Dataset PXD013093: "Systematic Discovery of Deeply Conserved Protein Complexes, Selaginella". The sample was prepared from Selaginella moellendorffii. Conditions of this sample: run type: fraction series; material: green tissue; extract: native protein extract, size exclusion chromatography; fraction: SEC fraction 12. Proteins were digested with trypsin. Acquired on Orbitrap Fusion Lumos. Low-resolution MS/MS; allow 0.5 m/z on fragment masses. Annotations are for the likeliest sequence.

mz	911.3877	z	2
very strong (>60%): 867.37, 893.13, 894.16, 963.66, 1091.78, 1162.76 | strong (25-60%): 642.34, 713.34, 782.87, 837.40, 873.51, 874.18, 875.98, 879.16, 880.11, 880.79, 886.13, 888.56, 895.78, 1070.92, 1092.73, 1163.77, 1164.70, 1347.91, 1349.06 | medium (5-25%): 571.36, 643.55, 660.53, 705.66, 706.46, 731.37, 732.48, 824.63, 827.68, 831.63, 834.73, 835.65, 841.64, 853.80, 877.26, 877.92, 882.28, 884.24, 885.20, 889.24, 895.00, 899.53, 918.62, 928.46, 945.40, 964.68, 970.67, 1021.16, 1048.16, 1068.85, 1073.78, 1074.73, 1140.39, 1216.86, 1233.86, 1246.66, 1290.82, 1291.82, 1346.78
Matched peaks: y6 = 705.66, y7 +E = 834.73, y8 +E = 963.66, y9 +Q = 1091.78, y10 +A = 1162.76, y11 +A = 1233.86, y12 +G = 1290.82, y13 +G = 1347.91, b7 = 660.53, b8 +A = 731.37, b13 = 1346.78, b6-H2O = 571.36, b9-H2O = 841.64, b10-H2O = 970.67, y8+i = 964.68, y9+i = 1092.73, y10+i = 1163.77, y12+i = 1291.82, y13+i = 1349.06
Candidates, best first:
  EEESGGAAQEEQTEAEK, 0.99
Modified residues: none; Molecular formula: C71H112N20O36; Theoretical neutral mass: 1820.7548 Da; Share of listed intensity explained: 33%; Backbone bonds with an ion: 9 of 16